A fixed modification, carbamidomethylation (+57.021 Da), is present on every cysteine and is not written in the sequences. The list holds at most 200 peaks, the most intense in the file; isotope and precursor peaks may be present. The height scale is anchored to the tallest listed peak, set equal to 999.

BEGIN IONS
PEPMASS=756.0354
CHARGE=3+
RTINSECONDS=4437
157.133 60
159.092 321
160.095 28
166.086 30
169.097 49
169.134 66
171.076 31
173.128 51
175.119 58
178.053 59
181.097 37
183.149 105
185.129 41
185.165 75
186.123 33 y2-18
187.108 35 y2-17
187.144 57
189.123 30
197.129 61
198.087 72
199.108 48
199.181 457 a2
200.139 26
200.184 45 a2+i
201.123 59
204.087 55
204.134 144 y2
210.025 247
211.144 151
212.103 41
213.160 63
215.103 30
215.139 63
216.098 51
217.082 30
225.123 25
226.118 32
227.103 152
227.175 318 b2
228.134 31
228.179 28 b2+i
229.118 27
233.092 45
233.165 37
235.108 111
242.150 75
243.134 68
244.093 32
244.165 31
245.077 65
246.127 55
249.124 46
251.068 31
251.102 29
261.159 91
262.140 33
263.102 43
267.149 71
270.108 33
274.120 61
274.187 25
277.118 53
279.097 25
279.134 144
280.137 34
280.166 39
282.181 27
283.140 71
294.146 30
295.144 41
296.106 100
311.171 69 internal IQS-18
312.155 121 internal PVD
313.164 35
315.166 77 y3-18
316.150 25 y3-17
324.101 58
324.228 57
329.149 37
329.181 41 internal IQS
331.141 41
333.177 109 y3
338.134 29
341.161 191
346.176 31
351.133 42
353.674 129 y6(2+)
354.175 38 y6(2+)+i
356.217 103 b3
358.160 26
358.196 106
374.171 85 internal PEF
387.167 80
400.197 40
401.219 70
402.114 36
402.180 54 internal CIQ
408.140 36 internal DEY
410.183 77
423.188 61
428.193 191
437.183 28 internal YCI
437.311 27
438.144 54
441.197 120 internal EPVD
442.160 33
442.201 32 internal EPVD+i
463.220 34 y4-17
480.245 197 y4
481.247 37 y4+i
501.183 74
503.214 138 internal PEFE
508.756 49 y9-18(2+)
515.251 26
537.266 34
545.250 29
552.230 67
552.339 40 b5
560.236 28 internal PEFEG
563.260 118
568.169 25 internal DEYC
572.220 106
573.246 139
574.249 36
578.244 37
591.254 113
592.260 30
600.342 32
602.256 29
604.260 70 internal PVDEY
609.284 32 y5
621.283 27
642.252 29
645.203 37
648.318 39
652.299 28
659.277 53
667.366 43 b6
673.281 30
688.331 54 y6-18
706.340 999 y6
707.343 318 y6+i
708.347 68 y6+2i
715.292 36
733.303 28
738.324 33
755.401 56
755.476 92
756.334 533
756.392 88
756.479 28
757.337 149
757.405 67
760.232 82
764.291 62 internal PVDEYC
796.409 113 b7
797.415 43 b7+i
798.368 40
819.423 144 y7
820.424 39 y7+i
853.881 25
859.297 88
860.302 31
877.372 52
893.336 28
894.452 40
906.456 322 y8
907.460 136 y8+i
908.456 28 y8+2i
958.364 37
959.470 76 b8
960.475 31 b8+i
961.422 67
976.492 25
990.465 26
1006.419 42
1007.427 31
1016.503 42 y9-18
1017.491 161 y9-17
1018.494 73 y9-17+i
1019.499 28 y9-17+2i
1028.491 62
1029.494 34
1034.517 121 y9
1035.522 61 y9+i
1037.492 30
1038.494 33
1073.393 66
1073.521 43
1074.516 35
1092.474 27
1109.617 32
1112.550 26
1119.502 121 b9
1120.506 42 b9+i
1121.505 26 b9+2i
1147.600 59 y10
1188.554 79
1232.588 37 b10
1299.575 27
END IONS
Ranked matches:
- LIEPVDEYCIQSLPEFEGK [0.99]
Modified residues: only the fixed ones; Backbone bonds with an ion: 15 of 18; From protein: Histidine kinase/HSP90-like ATPase domain-containing protein (PLOB_00026159, A0ABN8NRC1); Species: Porites lobata; Observed mass: 2265.084 Da; Cleavage: one end was not made by the enzyme

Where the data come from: The sample is from Porites lobata. The sample: material: coral fragment; extract: host S9 post-mitochondrial protein fraction, tryptic digest. Proteolysis was carried out with trypsin. MS/MS on Q Exactive, fragmentation by HCD.